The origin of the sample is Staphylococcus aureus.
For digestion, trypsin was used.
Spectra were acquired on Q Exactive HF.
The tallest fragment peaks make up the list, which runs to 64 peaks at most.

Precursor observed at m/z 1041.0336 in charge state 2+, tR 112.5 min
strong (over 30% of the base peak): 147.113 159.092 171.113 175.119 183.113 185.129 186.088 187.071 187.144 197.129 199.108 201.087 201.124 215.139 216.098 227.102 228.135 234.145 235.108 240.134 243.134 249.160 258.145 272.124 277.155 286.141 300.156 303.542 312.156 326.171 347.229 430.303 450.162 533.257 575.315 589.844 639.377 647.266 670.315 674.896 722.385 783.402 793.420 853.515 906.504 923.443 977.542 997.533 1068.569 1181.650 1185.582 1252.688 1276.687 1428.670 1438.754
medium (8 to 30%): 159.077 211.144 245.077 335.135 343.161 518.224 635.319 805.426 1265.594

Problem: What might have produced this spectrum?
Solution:
  IYGNDEIGELALAFNNLSK 99%

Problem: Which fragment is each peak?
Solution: 147.113 y_1, 234.145 y_2, 249.160 a_2, 277.155 b_2, 300.156 EIG internal, 335.135 YGN internal, 347.229 y_3, 450.162 YGND internal, 575.315 y_5, 722.385 y_6, 793.420 y_7, 906.504 y_8, 977.542 y_9, 1276.687 y_12

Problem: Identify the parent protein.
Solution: Sensor protein kinase WalK (walK, Q9RDT3), residues 38 to 56 (other genes whose proteins hold it: 5).

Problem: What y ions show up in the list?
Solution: y1, y2, y3, y5, y6, y7, y8, y9 and y12.

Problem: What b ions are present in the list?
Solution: b2.

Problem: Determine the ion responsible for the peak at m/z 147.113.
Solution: The signal at m/z 147.113 corresponds to y_1, namely the last residue (K), charge 1+.